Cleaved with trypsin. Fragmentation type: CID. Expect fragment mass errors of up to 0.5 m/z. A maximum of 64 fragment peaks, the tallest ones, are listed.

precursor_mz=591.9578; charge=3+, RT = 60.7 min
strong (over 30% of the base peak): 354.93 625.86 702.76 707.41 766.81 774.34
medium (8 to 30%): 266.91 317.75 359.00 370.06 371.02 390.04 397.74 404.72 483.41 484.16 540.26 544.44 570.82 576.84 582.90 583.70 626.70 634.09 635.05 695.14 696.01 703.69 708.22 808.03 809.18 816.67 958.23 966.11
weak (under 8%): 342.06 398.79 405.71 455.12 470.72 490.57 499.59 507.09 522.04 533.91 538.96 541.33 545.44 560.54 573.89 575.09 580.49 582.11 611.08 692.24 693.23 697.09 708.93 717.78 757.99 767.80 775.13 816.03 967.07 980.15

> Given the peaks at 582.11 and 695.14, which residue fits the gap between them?
The match is leucine or isoleucine (L/I): gap 113.03, residue mass 113.08.

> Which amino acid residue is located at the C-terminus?
R, that is, arginine.

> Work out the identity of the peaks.
y(3) at 390.04, y(5) at 634.09, y(5)^2+ at 317.75, y(6)^2+ at 397.74, y(7)^2+ at 455.12, y(8) at 966.11, y(8)^2+ at 483.41, y(9)^2+ at 540.26, y(12)^2+ at 702.76, y(14)^2+ at 766.81, y(15)^2+ at 816.67, b(5) at 370.06, b(7) at 582.11, b(8) at 695.14, b(9)^2+ at 404.72, b(11)^2+ at 490.57, b(12)^2+ at 570.82, y(5) isotope at 635.05, b(8) isotope at 696.01, y(8) isotope at 967.07

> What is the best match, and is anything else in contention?
  AAVGAPDILGDC[Carbamidomethyl]PFSQR (prob. 0.99)

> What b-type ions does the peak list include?
b5, b7, b8, b9, b11 and b12.

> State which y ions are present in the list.
y3, y5, y6, y7, y8, y9, y12, y14 and y15.

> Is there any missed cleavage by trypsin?
Count: 0.